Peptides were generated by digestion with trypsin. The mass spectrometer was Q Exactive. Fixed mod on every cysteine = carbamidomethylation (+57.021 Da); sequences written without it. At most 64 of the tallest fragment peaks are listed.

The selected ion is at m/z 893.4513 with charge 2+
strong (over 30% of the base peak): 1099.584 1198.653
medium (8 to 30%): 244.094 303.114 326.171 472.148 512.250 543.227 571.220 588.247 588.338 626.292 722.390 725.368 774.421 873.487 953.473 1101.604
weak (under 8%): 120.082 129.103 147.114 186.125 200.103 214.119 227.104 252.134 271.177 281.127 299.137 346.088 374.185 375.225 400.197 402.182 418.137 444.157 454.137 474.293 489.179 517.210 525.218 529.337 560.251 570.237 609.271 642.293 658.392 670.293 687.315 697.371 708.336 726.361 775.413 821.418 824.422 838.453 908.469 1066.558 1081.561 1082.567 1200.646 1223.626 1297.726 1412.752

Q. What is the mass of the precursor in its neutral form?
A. 1784.888 Da, the result of (m/z minus 1.00728) times 2.

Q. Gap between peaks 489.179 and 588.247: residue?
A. A difference of 99.068 is observed; it matches valine (V), residue mass 99.068.

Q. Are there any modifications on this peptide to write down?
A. The answer is no.

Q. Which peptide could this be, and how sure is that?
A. {"ADGMNVVPEVWNVLDK": 0.99}

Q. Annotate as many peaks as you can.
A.
y1-H2O 129.103
y1 147.114
internal NV-CO 186.125
internal NV 214.119
internal PE 227.104
b3 244.094
internal GMN 303.114
internal VPE 326.171
y3 375.225
internal VWN 400.197
internal GMNV 402.182
b5-NH3 472.148
y4 474.293
b5 489.179
internal PEVW 512.250
a6 560.251
b6-H2O 570.237
b6-NH3 571.220
b6 588.247
y5 588.338
internal PEVWN 626.292
b7-NH3 670.293
b7 687.315
internal PEVWNV 725.368
y6 774.421
y7 873.487
y9-NH3 1082.567
y9 1099.584
y10 1198.653
y11 1297.726

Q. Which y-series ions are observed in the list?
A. y1, y3, y4, y5, y6, y7, y9, y10 and y11.

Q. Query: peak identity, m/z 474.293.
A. The ion observed at m/z 474.293 is y4. It represents the last 4 residues (VLDK), charge 1+.

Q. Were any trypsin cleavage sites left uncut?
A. Missed sites: 0.